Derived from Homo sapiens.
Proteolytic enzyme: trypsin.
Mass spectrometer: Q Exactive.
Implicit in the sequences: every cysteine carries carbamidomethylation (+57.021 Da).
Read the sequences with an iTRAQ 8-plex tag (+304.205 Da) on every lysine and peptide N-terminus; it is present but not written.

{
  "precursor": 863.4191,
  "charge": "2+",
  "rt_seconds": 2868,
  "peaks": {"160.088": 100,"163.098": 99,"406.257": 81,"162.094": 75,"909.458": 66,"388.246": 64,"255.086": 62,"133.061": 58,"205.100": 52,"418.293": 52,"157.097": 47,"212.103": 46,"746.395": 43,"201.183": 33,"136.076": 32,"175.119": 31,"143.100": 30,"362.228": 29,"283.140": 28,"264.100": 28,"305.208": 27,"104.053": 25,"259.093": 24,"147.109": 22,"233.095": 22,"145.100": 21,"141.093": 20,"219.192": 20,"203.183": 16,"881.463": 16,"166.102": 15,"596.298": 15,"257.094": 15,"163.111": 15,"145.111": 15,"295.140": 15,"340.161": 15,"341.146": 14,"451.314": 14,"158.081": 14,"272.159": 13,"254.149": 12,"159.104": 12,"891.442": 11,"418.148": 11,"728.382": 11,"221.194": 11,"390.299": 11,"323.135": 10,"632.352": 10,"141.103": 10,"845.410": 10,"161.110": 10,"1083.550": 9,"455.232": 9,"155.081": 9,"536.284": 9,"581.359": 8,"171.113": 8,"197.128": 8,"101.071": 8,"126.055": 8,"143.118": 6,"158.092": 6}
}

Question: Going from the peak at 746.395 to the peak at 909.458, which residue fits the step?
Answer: The residue mass of tyrosine (Y) is 163.063, which matches the gap of 163.063.

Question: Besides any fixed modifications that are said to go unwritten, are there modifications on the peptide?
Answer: No, nothing to report.

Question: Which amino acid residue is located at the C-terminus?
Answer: N = asparagine.

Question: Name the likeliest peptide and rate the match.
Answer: TPENYPNAGLTMN
Confidence in the match: 99%

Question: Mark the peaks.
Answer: 104.053 Imm-M; 133.061 y1; 136.076 Imm-Y; 254.149 int. GLT-18; 264.100 y2; 272.159 int. GLT; 283.140 int. PNA; 323.135 int. PEN-18; 340.161 int. PNAG; 341.146 int. PEN; 406.257 b1; 632.352 b3; 728.382 b4-18; 746.395 b4; 881.463 a5; 891.442 b5-18; 909.458 b5

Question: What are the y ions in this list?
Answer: y1 and y2.

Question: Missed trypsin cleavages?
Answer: None.